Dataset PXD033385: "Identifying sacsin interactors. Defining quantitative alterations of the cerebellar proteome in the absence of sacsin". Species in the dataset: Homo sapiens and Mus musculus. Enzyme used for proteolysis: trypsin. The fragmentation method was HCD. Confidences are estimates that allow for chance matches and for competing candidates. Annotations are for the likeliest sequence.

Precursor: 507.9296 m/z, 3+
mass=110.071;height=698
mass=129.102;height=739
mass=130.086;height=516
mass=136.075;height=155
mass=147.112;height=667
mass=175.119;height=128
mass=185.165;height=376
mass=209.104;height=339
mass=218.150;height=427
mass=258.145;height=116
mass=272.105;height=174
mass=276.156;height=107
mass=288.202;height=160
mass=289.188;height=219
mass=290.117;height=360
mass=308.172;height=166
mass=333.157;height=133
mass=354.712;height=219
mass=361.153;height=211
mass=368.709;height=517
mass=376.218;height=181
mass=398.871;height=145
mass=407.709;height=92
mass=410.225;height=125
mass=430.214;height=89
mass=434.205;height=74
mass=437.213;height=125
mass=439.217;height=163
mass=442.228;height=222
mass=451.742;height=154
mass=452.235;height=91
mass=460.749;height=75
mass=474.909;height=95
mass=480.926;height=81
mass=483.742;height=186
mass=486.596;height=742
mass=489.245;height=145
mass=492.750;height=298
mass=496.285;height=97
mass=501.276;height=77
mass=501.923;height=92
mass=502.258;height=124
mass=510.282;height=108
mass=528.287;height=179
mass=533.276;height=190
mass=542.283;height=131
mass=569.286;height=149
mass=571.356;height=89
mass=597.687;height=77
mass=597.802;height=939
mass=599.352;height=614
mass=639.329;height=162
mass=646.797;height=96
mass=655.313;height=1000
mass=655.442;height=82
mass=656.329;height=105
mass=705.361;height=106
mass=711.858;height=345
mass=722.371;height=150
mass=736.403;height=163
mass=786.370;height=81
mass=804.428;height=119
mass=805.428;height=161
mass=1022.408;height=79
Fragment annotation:
mz,ion
110.071,immonium H
129.102,y1-H2O
130.086,y1-NH3
136.075,immonium Y
147.112,y1
258.145,y2-H2O
276.156,y2
368.709,b6++
439.217,y3
442.228,b7++
483.742,b8-H2O++
486.596,precursor-CH4SO+++
492.750,b8++
501.923,precursor-H2O+++
502.258,precursor-NH3+++
533.276,b9-H2O++
542.283,b9++
571.356,a5
599.352,b5
639.329,y5
722.371,y6-CH4SO
736.403,b6
786.370,y6
Potential peptides:
1. LRTVEHM(+15.99)TVYEK, probability 0.99
PTMs: oxidation on M7
Elemental formula: C66H108N18O21S
Calculated mass: 1520.7657 Da
Precursor mass error: +0.8 ppm
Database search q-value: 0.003
Protein's organism: Mus musculus
Stretches of unproven order: L1-E5